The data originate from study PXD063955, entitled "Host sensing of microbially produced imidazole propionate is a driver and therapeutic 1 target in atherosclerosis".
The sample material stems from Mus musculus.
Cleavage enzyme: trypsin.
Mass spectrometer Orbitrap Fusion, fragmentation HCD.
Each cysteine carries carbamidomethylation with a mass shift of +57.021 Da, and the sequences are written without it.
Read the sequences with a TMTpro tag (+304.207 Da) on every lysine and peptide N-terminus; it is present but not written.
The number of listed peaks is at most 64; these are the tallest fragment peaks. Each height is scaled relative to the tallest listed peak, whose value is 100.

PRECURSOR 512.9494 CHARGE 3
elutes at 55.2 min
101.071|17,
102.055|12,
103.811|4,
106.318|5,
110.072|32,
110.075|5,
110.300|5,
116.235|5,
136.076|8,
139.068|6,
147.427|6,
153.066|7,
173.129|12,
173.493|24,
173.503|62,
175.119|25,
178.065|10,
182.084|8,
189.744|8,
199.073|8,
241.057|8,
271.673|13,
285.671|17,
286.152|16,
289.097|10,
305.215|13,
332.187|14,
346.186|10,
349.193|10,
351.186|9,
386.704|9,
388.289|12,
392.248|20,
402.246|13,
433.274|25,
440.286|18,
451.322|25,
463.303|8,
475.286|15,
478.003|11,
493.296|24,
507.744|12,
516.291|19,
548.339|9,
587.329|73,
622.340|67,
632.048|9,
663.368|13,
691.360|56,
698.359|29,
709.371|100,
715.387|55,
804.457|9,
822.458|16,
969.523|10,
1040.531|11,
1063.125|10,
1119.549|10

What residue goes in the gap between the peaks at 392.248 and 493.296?
Spacing 101.048 -> threonine (T), residue mass 101.048.

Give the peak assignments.
175.12 is y1 +R | 402.25 is y3 +VQ | 516.29 is y4 +N | 587.33 is y5 +A | 715.39 is y6 +Q | 392.25 is b1 +S | 493.30 is b2 +T | 622.34 is b3 +E | 709.37 is b4 +S | 822.46 is b5 +L | 286.15 is y2-NH3 | 698.36 is y6-NH3 | 475.29 is b2-H2O | 691.36 is b4-H2O | 101.07 is immonium Q | 102.06 is immonium E | 305.22 is whole tag

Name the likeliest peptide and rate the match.
STESLQANVQR
Assignment confidence: 99%
Lower-ranked matches: -

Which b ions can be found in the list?
b1, b2, b3, b4 and b5.